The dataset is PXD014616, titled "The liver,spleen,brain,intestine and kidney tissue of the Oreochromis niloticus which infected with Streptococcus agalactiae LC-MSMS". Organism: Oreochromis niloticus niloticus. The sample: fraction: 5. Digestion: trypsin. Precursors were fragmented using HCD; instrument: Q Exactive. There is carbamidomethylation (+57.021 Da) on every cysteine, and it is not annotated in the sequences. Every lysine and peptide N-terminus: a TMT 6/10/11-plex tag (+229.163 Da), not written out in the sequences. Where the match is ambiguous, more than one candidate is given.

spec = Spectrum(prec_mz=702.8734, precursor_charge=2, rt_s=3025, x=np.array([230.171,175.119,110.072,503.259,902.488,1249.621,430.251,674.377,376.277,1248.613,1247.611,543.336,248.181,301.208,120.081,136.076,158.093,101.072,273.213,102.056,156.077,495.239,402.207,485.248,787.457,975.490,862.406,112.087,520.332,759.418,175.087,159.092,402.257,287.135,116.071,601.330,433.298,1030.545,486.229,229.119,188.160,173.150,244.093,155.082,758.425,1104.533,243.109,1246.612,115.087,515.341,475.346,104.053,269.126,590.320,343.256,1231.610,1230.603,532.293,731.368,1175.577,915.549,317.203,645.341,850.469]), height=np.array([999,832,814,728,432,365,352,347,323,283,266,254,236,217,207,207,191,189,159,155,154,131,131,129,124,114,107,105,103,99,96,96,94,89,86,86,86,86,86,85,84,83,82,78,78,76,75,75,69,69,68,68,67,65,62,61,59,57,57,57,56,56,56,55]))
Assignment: AELMLDQAER - 0.99
PTMs: only the fixed ones; Formula: C56[13C]4H102N15[15N]O20S; Calculated monoisotopic mass: 1403.7282 Da; Source protein: Lymphocyte cytosolic protein 1 (L-plastin) (LCP1, A0A669DPK6); Residues: 340-349; Protein's organism: Oreochromis niloticus; Observed mass: 1403.732 Da; Stretches of unproven order: A8-E9
Labelled peaks: 101.072 imm(Q) | 102.056 imm(E) | 104.053 imm(M) | 112.087 imm(R-NH3) | 158.093 y1-NH3 | 175.119 y1 | 229.119 int. LD | 230.171 intact tag | 244.093 int. DQ | 273.213 a1 | 287.135 y2-NH3 | 301.208 b1 | 402.257 a2 | 430.251 b2 | 485.248 y4-H2O | 486.229 y4-NH3 | 503.259 y4 | 515.341 a3 | 543.336 b3 | 674.377 b4 | 731.368 y6 | 787.457 b5 | 862.406 y7 | 902.488 b6 | 975.490 y8 | 1030.545 b7 | 1104.533 y9